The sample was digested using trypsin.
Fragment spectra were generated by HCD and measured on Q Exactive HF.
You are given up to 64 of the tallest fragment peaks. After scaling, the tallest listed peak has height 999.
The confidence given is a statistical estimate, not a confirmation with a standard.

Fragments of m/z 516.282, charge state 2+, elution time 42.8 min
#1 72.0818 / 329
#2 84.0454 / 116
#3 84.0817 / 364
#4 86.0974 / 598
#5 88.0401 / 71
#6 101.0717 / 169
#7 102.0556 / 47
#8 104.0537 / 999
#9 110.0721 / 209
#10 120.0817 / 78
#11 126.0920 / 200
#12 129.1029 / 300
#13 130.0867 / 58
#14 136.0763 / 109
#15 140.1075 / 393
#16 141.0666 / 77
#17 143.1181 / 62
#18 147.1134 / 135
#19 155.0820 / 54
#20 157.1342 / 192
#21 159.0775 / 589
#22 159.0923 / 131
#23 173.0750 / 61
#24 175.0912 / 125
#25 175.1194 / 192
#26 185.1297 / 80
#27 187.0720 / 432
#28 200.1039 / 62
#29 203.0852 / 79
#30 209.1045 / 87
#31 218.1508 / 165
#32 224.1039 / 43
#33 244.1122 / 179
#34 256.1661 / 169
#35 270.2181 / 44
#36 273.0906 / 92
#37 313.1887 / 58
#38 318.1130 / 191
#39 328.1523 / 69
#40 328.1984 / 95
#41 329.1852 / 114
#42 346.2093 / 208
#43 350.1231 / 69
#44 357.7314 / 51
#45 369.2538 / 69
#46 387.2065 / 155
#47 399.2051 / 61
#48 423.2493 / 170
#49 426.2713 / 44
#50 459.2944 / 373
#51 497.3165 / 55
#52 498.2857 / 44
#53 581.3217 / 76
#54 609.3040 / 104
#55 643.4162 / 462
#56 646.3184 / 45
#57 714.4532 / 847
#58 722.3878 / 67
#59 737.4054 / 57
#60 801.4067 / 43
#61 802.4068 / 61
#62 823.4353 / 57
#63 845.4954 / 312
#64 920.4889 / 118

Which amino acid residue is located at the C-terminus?
K = lysine.

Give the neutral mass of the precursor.
Neutral mass: 1030.549 Da; formula: (m/z − 1.00728) × 2.

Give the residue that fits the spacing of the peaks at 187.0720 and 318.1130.
Spacing 131.0410 -> methionine (M), residue mass 131.0405.

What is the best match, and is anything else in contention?
DAMAK[Propionyl]IQAK
Assignment confidence: probable, 90%

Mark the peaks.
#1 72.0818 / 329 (?)
#2 84.0454 / 116 (immonium Q-17)
#3 84.0817 / 364 (immonium K-17)
#4 86.0974 / 598 (immonium L/I)
#5 88.0401 / 71 (a1)
#6 101.0717 / 169 (immonium Q)
#7 102.0556 / 47 (?)
#8 104.0537 / 999 (immonium M)
#9 110.0721 / 209 (?)
#10 120.0817 / 78 (?)
#11 126.0920 / 200 (?)
#12 129.1029 / 300 (y1-18)
#13 130.0867 / 58 (y1-17)
#14 136.0763 / 109 (?)
#15 140.1075 / 393 (?)
#16 141.0666 / 77 (?)
#17 143.1181 / 62 (?)
#18 147.1134 / 135 (y1)
#19 155.0820 / 54 (?)
#20 157.1342 / 192 (?)
#21 159.0775 / 589 (a2)
#22 159.0923 / 131 (?)
#23 173.0750 / 61 (?)
#24 175.0912 / 125 (internal AM-28)
#25 175.1194 / 192 (?)
#26 185.1297 / 80 (?)
#27 187.0720 / 432 (b2)
#28 200.1039 / 62 (internal QA)
#29 203.0852 / 79 (internal AM)
#30 209.1045 / 87 (?)
#31 218.1508 / 165 (y2)
#32 224.1039 / 43 (?)
#33 244.1122 / 179 (?)
#34 256.1661 / 169 (internal AK[Propionyl])
#35 270.2181 / 44 (?)
#36 273.0906 / 92 (?)
#37 313.1887 / 58 (internal IQA)
#38 318.1130 / 191 (b3)
#39 328.1523 / 69 (?)
#40 328.1984 / 95 (y3-18)
#41 329.1852 / 114 (y3-17)
#42 346.2093 / 208 (y3)
#43 350.1231 / 69 (?)
#44 357.7314 / 51 (y6^2+)
#45 369.2538 / 69 (internal AK[Propionyl]I)
#46 387.2065 / 155 (internal MAK[Propionyl])
#47 399.2051 / 61 (?)
#48 423.2493 / 170 (y7^2+)
#49 426.2713 / 44 (internal K[Propionyl]IQ)
#50 459.2944 / 373 (y4)
#51 497.3165 / 55 (?)
#52 498.2857 / 44 (?)
#53 581.3217 / 76 (?)
#54 609.3040 / 104 (?)
#55 643.4162 / 462 (y5)
#56 646.3184 / 45 (?)
#57 714.4532 / 847 (y6)
#58 722.3878 / 67 (?)
#59 737.4054 / 57 (?)
#60 801.4067 / 43 (?)
#61 802.4068 / 61 (?)
#62 823.4353 / 57 (?)
#63 845.4954 / 312 (y7)
#64 920.4889 / 118 (?)

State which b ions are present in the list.
b2 and b3.